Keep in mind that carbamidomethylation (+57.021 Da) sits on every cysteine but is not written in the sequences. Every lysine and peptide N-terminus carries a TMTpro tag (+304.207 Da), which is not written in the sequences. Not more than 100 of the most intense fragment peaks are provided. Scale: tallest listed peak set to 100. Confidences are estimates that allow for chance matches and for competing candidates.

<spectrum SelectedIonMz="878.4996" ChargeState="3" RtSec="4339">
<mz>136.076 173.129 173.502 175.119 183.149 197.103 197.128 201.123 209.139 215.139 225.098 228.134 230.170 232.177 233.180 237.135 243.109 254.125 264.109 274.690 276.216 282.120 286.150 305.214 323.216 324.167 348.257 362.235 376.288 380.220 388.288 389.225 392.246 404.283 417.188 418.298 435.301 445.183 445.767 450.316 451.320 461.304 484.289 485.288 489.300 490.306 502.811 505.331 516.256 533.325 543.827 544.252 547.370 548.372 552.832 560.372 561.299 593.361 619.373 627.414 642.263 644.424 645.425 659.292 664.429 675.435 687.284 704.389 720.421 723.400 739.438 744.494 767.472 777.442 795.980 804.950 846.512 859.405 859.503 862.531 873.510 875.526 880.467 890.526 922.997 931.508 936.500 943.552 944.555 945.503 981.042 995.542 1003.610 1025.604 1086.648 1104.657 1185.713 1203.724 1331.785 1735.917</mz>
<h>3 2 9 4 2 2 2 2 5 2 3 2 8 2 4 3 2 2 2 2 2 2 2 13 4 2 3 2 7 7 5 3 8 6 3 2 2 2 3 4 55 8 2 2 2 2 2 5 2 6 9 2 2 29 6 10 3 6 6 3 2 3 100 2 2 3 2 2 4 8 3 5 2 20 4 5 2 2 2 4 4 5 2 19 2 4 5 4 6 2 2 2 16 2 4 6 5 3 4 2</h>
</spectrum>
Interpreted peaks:
| m/z | ion |
|---|---|
| 451.320 | y(1) +K |
| 548.372 | y(2) +P |
| 274.690 | y(2) 2+ |
| 645.425 | y(3) +P |
| 323.216 | y(3) 2+ |
| 744.494 | y(4) +V |
| 1025.604 | y(7) +GSH |
| 392.246 | b(1) +S |
| 505.331 | b(2) +L |
| 619.373 | b(3) +N |
| 720.421 | b(4) +T |
| 777.442 | b(5) +G |
| 890.526 | b(6) +I |
| 1003.610 | b(7) +I |
| 1104.657 | b(8) +T |
| 1203.724 | b(9) +V |
| 1331.785 | b(10) +Q |
| 945.503 | b(15) 2+ |
| 627.414 | y(3)-H2O |
| 1086.648 | b(8)-H2O |
| 1185.713 | b(9)-H2O |
| 1735.917 | b(14)-NH3 |
| 936.500 | b(15)-H2O 2+ |
| 862.531 | a(6) |
| 173.129 | int(TV-CO) |
| 197.103 | int(SH-CO) |
| 197.128 | int(VP) |
| 201.123 | int(TV) |
| 209.139 | int(HV-CO) |
| 215.139 | int(IT) |
| 225.098 | int(SH) |
| 228.134 | int(LN) |
| 237.135 | int(HV) |
| 243.109 | int(QN) |
| 264.109 | int(GSH-H2O) |
| 282.120 | int(GSH) |
| 324.167 | int(SHV) |
| 445.183 | int(YGSH) |
| 136.076 | Imm-Y |
| 305.214 | tag ion |
Putative peptide: SLNTGIITVQNYGSHVPPK, confident
PTMs: only the fixed ones; Molecular formula: C106[13C]14H195N27[15N]4O34; Calculated mass: 2632.4834 Da; Precursor error: -2.4 ppm; Bonds covered: 15 of 18; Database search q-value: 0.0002; Protein: Disintegrin and metalloproteinase domain-containing protein 10 (Adam10, Q10743); Taxon: Rattus norvegicus; Precursor neutral mass: 2632.477 Da; Order not fixed by the main ion series: N11-Y12, G13-H15

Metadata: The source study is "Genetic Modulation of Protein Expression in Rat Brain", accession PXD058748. Sample organism: Rattus norvegicus. Sample conditions: material: whole brain. The proteins were cleaved with trypsin. Acquisition: HCD on Orbitrap Fusion.